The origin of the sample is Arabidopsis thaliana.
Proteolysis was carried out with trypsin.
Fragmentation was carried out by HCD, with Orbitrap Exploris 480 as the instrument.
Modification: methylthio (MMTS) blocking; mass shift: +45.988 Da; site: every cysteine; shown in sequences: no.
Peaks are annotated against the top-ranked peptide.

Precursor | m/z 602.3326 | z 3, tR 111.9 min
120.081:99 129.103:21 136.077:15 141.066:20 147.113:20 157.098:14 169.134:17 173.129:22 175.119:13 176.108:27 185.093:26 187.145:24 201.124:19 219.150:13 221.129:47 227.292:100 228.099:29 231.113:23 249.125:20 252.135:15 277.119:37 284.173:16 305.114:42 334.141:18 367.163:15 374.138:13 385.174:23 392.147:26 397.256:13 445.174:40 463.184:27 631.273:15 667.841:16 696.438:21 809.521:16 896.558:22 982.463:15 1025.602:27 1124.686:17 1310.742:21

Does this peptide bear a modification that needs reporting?
No.

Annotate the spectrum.
147.113 → y_1 +K
284.173 → y_2 +H
397.256 → y_3 +L
696.438 → y_6 +SLV
809.521 → y_7 +L
896.558 → y_8 +S
1025.602 → y_9 +E
1124.686 → y_10 +V
1310.742 → y_12 +GE
249.125 → b_2 +FT
129.103 → y_1-H2O
231.113 → b_2-H2O
221.129 → a_2
334.141 → FGE internal
120.081 → immonium F

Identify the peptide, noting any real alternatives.
FTVFGEVESLSLVLHK (confidence 99%)